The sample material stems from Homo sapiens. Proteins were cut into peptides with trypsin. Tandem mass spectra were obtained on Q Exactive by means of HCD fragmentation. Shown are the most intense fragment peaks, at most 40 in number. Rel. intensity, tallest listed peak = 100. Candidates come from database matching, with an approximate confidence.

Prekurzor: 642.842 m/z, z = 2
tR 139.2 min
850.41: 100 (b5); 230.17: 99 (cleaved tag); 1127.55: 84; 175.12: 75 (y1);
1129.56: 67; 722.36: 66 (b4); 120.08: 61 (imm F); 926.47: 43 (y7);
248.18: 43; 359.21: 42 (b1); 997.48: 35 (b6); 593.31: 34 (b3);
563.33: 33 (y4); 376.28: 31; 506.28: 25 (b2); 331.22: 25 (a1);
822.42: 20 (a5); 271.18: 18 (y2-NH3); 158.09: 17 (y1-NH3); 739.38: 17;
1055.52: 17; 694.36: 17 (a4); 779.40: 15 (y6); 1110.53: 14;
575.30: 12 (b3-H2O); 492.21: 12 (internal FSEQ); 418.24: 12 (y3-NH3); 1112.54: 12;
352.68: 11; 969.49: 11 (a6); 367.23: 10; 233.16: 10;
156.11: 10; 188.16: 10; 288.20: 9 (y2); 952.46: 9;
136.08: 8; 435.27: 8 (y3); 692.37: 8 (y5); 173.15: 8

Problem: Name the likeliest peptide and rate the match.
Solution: (+229.16)-EFSEQFIR, probability 99%

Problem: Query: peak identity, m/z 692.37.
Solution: mz=692.37; ion=y5; description=the last 5 residues (EQFIR), charge 1+

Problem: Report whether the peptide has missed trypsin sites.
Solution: It has none.

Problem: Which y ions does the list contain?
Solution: y1, y2, y3, y4, y5, y6 and y7.

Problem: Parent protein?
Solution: Collagen alpha-1(XXI) chain (COL21A1, Q96P44), residues 787 to 794.